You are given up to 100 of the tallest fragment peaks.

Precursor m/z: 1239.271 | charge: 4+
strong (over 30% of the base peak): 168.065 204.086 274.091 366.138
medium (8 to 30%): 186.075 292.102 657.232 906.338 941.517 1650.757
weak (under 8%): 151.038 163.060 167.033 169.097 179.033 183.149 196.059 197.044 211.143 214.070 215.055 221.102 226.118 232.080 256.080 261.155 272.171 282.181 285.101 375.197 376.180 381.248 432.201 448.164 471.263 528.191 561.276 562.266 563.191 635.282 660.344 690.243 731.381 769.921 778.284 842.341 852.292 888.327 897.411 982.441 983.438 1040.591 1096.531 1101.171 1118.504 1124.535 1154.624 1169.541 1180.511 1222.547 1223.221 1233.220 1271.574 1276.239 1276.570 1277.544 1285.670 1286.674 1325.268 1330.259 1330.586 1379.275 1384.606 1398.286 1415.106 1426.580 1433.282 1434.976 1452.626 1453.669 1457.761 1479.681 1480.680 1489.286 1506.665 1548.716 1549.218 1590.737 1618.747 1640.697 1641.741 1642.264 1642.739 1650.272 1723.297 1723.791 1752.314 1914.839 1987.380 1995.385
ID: M(ox)HYDQSQPPYYN(HexNAc3Hex5Fuc1NeuAc1)VTAMNVPIAVWNGGK at M+1, 90%
Mods: oxidation on M1 and an N-glycan of composition HexNAc3Hex5Fuc1NeuAc1 on N12; Share of listed intensity explained: 74%; Cleavages seen: 16 of 26; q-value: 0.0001; Measured neutral mass: 4953.055 Da (M+1 peak)
What each peak is:
mz,ion
204.086,oxonium HexNAc
366.138,oxonium HexHexNAc
274.091,oxonium NeuAc-H2O
168.065,oxonium HexNAc-2H2O
186.075,oxonium HexNAc-H2O
941.517,y9
292.102,oxonium NeuAc
657.232,oxonium HexHexNAcNeuAc
906.338,b7
528.191,oxonium Hex2HexNAc
1330.586,Y5^3 isotope
1723.791,Y1+Fuc^2 isotope
561.276,y5
1276.570,Y4^3 isotope
1549.218,Y0^2 isotope
731.381,y7
282.181,internal-PIA
888.327,b7-H2O
375.197,y4
1723.297,Y1+Fuc^2
1457.761,y14
285.101,b2
471.263,y9^2
261.155,y3
226.118,internal-QP
660.344,y6
381.248,internal-VPIA
842.341,b7-CH4SO
183.149,internal-PI-CO
1286.674,y12 isotope
221.102,b2-CH4SO
563.191,b4
1040.591,y10
1154.624,y11
211.143,internal-PI
448.164,b3
1285.670,y12
1276.239,Y4^3
778.284,b6
1330.259,Y5^3
1548.716,Y0^2
1426.580,b11
635.282,internal-PPYYN

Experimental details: Cleavage enzyme: trypsin. Ions fragmented via HCD.